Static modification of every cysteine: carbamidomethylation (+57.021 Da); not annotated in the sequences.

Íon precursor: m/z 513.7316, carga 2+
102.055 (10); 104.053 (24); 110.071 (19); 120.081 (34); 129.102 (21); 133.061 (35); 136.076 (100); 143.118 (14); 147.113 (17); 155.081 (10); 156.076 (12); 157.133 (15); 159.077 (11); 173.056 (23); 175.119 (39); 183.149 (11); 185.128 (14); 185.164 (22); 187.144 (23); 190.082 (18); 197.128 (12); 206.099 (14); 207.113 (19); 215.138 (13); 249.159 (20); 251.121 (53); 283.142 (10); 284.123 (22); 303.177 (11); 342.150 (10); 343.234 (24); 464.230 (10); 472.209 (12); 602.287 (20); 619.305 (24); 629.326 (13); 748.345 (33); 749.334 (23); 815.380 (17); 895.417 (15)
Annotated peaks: y1 +R (175.12), y5 (619.31), y6 +E (748.35), y7 +F (895.42), y5-NH3 (602.29), a2 (251.12), Imm-E (102.06), Imm-M (104.05), Imm-F (120.08)
Likeliest peptide: MFETEVDR (0.98)
Modified residues: none; Mass error: -0.1 ppm; Share of listed intensity explained: 30%; Bond coverage: 4 of 7; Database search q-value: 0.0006; Observed mass: 1025.449 Da; Specificity: one end was not made by the enzyme; Residues whose order the peaks leave open: T4-D7

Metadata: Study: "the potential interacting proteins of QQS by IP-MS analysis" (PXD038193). Origin (species): Arabidopsis thaliana. The sample: material: anthers; time: flower stage 12-15; genotype: wild type; extract: anti-FLAG immunoprecipitation. Digest: trypsin. Acquisition details: instrument LTQ, fragmentation HCD.